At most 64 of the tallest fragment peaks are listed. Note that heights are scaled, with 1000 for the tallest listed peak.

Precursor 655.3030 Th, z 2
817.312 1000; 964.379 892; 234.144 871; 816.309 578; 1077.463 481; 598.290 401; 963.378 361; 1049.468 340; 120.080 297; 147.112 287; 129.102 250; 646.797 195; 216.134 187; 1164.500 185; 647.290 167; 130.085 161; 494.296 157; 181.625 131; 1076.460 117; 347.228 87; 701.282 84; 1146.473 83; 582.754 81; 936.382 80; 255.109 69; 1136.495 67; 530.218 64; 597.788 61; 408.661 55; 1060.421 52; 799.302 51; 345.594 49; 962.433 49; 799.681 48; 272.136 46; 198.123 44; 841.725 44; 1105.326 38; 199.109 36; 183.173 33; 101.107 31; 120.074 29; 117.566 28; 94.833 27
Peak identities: 147.112 -> y1, 234.144 -> y2, 347.228 -> y3, 494.296 -> y4, 597.788 -> y10++, 272.136 -> b2, 530.218 -> b4, 701.282 -> b6, 816.309 -> b7, 408.661 -> b7++, 963.378 -> b8, 1076.460 -> b9, 129.102 -> y1-H2O, 130.085 -> y1-NH3, 216.134 -> y2-H2O, 255.109 -> b2-NH3, 1146.473 -> b10-NH3, 101.107 -> imm K, 120.080 -> imm F
Top candidate: DREENGDFISK
Confidence: almost certain, 99%
Monoisotopic mass: 1308.5946 Da | Mass error: -2.4 ppm | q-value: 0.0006 | Precursor neutral mass: 1308.591 Da

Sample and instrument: Species of origin: Arabidopsis thaliana. Recorded for this sample: genotype: DCS3 overexpression (HA tag); treatment: immunoprecipitation bait DCS3 (HA tag). Digestion protease: trypsin. The fragmentation method was HCD, and the measurements were made on Orbitrap Fusion.